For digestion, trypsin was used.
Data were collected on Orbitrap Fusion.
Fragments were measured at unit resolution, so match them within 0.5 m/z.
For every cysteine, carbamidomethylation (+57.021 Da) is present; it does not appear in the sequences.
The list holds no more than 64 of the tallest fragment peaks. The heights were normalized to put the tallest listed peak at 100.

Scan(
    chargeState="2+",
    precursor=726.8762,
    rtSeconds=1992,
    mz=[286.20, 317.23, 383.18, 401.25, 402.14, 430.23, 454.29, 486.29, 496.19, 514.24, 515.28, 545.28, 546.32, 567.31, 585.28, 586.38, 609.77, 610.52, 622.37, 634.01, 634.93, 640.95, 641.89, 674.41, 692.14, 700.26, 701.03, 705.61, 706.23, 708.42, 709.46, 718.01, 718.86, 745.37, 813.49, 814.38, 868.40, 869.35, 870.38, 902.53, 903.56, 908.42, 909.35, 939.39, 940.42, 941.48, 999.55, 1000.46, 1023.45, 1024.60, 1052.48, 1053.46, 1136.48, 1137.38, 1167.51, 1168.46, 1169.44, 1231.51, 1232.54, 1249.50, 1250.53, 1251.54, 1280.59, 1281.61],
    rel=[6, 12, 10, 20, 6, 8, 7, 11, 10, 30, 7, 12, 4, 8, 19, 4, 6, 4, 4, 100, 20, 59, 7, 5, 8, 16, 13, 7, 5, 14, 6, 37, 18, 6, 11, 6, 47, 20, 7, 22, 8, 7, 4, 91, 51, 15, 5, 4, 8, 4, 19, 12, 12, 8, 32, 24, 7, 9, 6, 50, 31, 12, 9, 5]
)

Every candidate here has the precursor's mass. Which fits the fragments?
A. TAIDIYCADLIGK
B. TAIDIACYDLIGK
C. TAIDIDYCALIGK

B: TAIDIACYDLIGK.

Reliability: 0.99
Fragment assignments:
y3 317.23
y4 430.23
y5 545.28
y6 708.42
y7 868.40
y8 939.39
y9 1052.48
y10 1167.51
y11 1280.59
y11++ 640.95
b3 286.20
b4 401.25
b5 514.24
b6 585.28
b7 745.37
b8 908.42
b9 1023.45
b10 1136.48
b11 1249.50
b4-H2O 383.18
b5-H2O 496.19
b6-H2O 567.31
b11-H2O 1231.51
a5 486.29
prec-H2O++ 718.01
b4 iso1 402.14
b5 iso1 515.28
y5 iso1 546.32
b6 iso1 586.38
y6 iso1 709.46
y7 iso1 869.35
b8 iso1 909.35
y8 iso1 940.42
b9 iso1 1024.60
y9 iso1 1053.46
b10 iso1 1137.38
y10 iso1 1168.46
b11-H2O iso1 1232.54
b11 iso1 1250.53
y11 iso1 1281.61